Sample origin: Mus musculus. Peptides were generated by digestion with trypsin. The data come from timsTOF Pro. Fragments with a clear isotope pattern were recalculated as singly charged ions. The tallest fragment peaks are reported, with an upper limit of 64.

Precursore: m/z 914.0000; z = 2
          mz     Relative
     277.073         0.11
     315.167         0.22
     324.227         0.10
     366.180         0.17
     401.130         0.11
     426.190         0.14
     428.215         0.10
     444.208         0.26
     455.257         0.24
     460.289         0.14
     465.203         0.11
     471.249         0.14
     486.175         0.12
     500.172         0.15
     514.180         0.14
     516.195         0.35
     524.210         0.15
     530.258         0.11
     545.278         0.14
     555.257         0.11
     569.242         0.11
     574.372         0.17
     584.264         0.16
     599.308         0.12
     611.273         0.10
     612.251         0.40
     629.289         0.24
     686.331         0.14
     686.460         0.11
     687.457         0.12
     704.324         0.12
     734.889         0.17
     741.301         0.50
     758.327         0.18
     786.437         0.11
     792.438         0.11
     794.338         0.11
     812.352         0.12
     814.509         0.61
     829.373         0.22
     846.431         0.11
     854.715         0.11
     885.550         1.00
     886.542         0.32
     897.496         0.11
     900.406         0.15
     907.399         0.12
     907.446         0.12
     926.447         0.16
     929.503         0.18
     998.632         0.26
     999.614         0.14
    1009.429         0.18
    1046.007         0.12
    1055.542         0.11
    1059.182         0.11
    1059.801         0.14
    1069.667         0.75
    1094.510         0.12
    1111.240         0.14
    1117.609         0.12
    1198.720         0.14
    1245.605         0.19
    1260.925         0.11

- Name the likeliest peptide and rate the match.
  #1 INSENAEALAQLLTLAR - 99%

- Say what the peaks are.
  y(4) at 460.289, y(6) at 686.460, y(7) at 814.509, y(8) at 885.550, y(9) at 998.632, y(10) at 1069.667, y(11) at 1198.720, b(3) at 315.167, b(4) at 444.208, b(6) at 629.289, b(7) at 758.327, b(8) at 829.373, b(4)-18 at 426.190, b(6)-18 at 611.273, b(6)-17 at 612.251, b(7)-17 at 741.301, b(8)-17 at 812.352

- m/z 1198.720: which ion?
  m/z 1198.720 is assigned as y(11), that is, the last 11 residues (EALAQLLTLAR), charge 1+.

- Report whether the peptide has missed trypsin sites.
  No.

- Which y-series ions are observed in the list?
  y4, y6, y7, y8, y9, y10 and y11.

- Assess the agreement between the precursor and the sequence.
  Taking 914.0022 as the calculated m/z, the error equals -2.4 ppm.